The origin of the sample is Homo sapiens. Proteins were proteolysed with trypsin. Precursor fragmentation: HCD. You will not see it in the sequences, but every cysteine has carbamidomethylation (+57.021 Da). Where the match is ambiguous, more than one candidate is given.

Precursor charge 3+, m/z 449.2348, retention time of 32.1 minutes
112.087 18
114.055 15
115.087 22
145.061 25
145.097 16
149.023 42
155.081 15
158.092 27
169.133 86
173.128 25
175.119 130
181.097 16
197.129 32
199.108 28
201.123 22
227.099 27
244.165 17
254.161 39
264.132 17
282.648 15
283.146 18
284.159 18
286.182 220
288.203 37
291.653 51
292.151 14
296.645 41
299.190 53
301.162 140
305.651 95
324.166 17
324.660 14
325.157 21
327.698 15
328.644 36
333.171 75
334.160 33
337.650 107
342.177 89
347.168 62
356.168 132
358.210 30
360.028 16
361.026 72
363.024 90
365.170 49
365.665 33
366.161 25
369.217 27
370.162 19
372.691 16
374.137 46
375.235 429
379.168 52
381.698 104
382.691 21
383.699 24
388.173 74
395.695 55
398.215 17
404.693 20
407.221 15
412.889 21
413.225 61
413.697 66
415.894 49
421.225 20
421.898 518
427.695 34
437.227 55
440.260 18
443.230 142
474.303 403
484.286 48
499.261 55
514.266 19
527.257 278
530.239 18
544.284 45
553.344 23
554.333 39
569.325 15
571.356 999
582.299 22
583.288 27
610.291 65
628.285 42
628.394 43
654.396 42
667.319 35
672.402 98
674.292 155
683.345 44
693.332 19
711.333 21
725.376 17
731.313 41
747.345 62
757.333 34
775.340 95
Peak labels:
571.356,y5
375.235,y3
474.303,y4
527.257,b5
286.182,y5²⁺
674.292,b6
443.230,precursor-H2O³⁺
301.162,b3
175.119,y1
337.650,b6²⁺
672.402,y6
775.340,b7
169.133,int PV-CO
388.173,b7²⁺
610.291,b6-CH4SO
747.345,a7
499.261,a5
379.168,b7-H2O²⁺
374.137,int PEM(+15.99)
654.396,y6-H2O
554.333,y5-NH3
254.161,int RP
288.203,y2
328.644,b6-H2O²⁺
757.333,b7-H2O
427.695,b8-H2O²⁺
197.129,int PV
358.210,y3-NH3
199.108,int TP
158.092,y1-NH3
145.061,b2
173.128,int SL-CO
553.344,y5-H2O
201.123,int SL
514.266,y9-H2O²⁺
112.087,R-NH3 immonium
284.159,int PVS
530.239,int RPEM(+15.99)
398.215,b4
264.132,b5²⁺
181.097,int TP-H2O
327.698,y6-H2O²⁺
Putative peptide: GSRPEM(+15.99)TPVSLR
Estimated confidence: secure, 99%
Competing matches: none
Modified residues: oxidation on M6; Chemical formula: C55H96N18O19S; Monoisotopic mass: 1344.6820 Da; Precursor error: +0.4 ppm; Backbone bonds with an ion: 10 of 11; Source protein: GAS2-like protein 1 (GAS2L1, Q99501); Protein positions: 315-326; Organism: Homo sapiens; Measured neutral mass: 1344.683 Da